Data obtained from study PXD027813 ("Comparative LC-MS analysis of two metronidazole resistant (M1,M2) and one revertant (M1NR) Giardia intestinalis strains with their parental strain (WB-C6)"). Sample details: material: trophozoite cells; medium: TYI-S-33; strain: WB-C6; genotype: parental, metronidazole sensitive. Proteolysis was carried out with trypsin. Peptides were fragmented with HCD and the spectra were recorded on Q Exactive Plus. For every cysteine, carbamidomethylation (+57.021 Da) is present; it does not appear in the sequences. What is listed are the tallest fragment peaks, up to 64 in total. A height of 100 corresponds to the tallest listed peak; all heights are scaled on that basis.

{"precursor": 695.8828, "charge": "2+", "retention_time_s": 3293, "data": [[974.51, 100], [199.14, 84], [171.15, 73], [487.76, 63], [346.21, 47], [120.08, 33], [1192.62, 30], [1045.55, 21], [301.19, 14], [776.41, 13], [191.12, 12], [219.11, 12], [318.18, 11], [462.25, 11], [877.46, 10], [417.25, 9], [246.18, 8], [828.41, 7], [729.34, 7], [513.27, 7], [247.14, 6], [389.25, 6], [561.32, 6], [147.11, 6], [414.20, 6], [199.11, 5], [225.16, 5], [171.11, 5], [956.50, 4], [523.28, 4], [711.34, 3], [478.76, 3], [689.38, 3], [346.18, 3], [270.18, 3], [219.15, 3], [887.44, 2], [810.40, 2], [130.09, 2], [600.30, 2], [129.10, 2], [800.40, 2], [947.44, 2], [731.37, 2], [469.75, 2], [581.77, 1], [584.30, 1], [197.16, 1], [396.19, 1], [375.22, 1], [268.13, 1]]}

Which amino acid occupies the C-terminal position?
Lysine, i.e. K.

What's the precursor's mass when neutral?
With 1.00728 as the proton mass, (m/z − 1.00728) × 2 = 1389.751 Da.

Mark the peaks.
147.11 y1 +K; 246.18 y2 +V; 375.22 y3 +E; 462.25 y4 +S; 561.32 y5 +V; 689.38 y6 +Q; 776.41 y7 +S; 877.46 y8 +T; 974.51 y9 +P; 487.76 y9 2+; 1045.55 y10 +A; 523.28 y10 2+; 1192.62 y11 +F; 199.14 b2 +VV; 346.21 b3 +F; 417.25 b4 +A; 129.10 y1-H2O; 130.09 y1-NH3; 956.50 y9-H2O; 478.76 y9-H2O 2+; 171.15 a2; 389.25 a4; 171.11 internal PT-CO; 191.12 internal FA-CO; 199.11 internal PT; 219.11 internal FA; 247.14 internal VF; 318.18 internal VFA; 414.20 internal PTSQ; 513.27 internal PTSQV; 600.30 internal PTSQVS; 120.08 F immonium

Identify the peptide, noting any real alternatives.
VVFAPTSQVSEVK (confidence 99%)